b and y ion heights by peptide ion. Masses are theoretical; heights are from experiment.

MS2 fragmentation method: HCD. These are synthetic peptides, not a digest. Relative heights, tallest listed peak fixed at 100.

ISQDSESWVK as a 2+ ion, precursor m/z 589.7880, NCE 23
m_z 147.113 | relInt 18 | ann y1; m_z 201.123 | relInt 46 | ann b2; m_z 246.181 | relInt 10 | ann y2; m_z 329.182 | relInt 3 | ann b3
m_z 368.187 | relInt 2 | ann y6^2; m_z 432.261 | relInt 7 | ann y3; m_z 444.209 | relInt 14 | ann b4; m_z 489.730 | relInt 96 | ann y8^2
m_z 519.293 | relInt 17 | ann y4; m_z 531.241 | relInt 2 | ann b5; m_z 533.246 | relInt 56 | ann y9^2; m_z 648.335 | relInt 12 | ann y5
m_z 660.284 | relInt 3 | ann b6; m_z 735.367 | relInt 31 | ann y6; m_z 747.316 | relInt 2 | ann b7; m_z 850.394 | relInt 74 | ann y7
m_z 933.395 | relInt 3 | ann b8; m_z 978.453 | relInt 73 | ann y8; m_z 1032.463 | relInt 7 | ann b9; m_z 1065.485 | relInt 100 | ann y9

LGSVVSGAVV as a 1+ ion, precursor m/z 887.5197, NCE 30
m_z 171.113 | relInt 11 | ann b2; m_z 258.145 | relInt 35 | ann b3; m_z 357.213 | relInt 78 | ann b4; m_z 456.282 | relInt 62 | ann b5
m_z 543.314 | relInt 26 | ann b6; m_z 600.335 | relInt 25 | ann b7; m_z 671.372 | relInt 100 | ann b8; m_z 770.441 | relInt 20 | ann b9

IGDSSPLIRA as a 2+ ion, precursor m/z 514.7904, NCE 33
m_z 171.113 | relInt 25 | ann b2; m_z 246.156 | relInt 9 | ann y2; m_z 285.192 | relInt 11 | ann y5^2; m_z 286.140 | relInt 21 | ann b3
m_z 328.708 | relInt 2 | ann y6^2; m_z 359.240 | relInt 6 | ann y3; m_z 373.172 | relInt 5 | ann b4; m_z 460.204 | relInt 3 | ann b5
m_z 472.324 | relInt 5 | ann y4; m_z 569.377 | relInt 93 | ann y5; m_z 656.409 | relInt 31 | ann y6; m_z 743.441 | relInt 43 | ann y7
m_z 858.468 | relInt 38 | ann y8; m_z 915.489 | relInt 100 | ann y9

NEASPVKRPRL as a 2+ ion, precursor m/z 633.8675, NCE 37
m_z 132.102 | relInt 11 | ann y1; m_z 244.093 | relInt 100 | ann b2; m_z 315.130 | relInt 56 | ann b3; m_z 385.256 | relInt 32 | ann y3
m_z 402.162 | relInt 15 | ann b4; m_z 433.290 | relInt 32 | ann y7^2; m_z 476.806 | relInt 21 | ann y8^2; m_z 512.325 | relInt 83 | ann y9^2
m_z 568.320 | relInt 41 | ann b10^2; m_z 576.846 | relInt 9 | ann y10^2; m_z 669.452 | relInt 7 | ann y5; m_z 865.573 | relInt 39 | ann y7
m_z 882.479 | relInt 15 | ann b8; m_z 952.605 | relInt 22 | ann y8; m_z 1023.642 | relInt 20 | ann y9

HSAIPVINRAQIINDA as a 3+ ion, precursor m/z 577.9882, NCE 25
m_z 205.082 | relInt 22 | ann y2; m_z 225.098 | relInt 7 | ann b2; m_z 253.640 | relInt 5 | ann b5^2; m_z 296.135 | relInt 4 | ann b3
m_z 303.174 | relInt 1 | ann b6^2; m_z 319.125 | relInt 20 | ann y3; m_z 409.219 | relInt 34 | ann b4; m_z 432.209 | relInt 7 | ann y4
m_z 494.788 | relInt 7 | ann b9^2; m_z 530.307 | relInt 7 | ann b10^2; m_z 545.293 | relInt 3 | ann y5; m_z 594.336 | relInt 56 | ann b11^2
m_z 605.341 | relInt 12 | ann b6; m_z 650.878 | relInt 100 | ann b12^2; m_z 707.420 | relInt 53 | ann b13^2; m_z 718.425 | relInt 1 | ann b7
m_z 764.441 | relInt 28 | ann b14^2; m_z 821.955 | relInt 12 | ann b15^2; m_z 1014.533 | relInt 1 | ann y9

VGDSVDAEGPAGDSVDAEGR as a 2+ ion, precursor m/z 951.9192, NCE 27
m_z 175.119 | relInt 2 | ann y1; m_z 232.140 | relInt 13 | ann y2; m_z 272.124 | relInt 6 | ann b3; m_z 359.156 | relInt 11 | ann b4
m_z 361.183 | relInt 6 | ann y3; m_z 432.220 | relInt 13 | ann y4; m_z 458.225 | relInt 8 | ann b5; m_z 537.247 | relInt 3 | ann y11^2
m_z 547.247 | relInt 14 | ann y5; m_z 565.757 | relInt 1 | ann y12^2; m_z 573.251 | relInt 13 | ann b6; m_z 630.279 | relInt 1 | ann y13^2
m_z 644.289 | relInt 7 | ann b7; m_z 646.315 | relInt 3 | ann y6; m_z 665.797 | relInt 1 | ann y14^2; m_z 723.311 | relInt 2 | ann y15^2
m_z 733.348 | relInt 16 | ann y7; m_z 772.845 | relInt 2 | ann y16^2; m_z 773.331 | relInt 19 | ann b8; m_z 816.361 | relInt 3 | ann y17^2
m_z 830.353 | relInt 9 | ann b9; m_z 848.374 | relInt 6 | ann y8; m_z 873.874 | relInt 2 | ann y18^2; m_z 902.385 | relInt 3 | ann y19^2
m_z 905.396 | relInt 23 | ann y9; m_z 976.433 | relInt 4 | ann y10; m_z 998.443 | relInt 4 | ann b11; m_z 1055.464 | relInt 3 | ann b12
m_z 1073.486 | relInt 50 | ann y11; m_z 1130.507 | relInt 100 | ann y12; m_z 1170.491 | relInt 2 | ann b13; m_z 1257.523 | relInt 1 | ann b14
m_z 1259.550 | relInt 38 | ann y13; m_z 1330.587 | relInt 23 | ann y14; m_z 1356.591 | relInt 2 | ann b15; m_z 1445.614 | relInt 38 | ann y15
m_z 1471.618 | relInt 2 | ann b16; m_z 1544.682 | relInt 4 | ann y16; m_z 1671.698 | relInt 2 | ann b18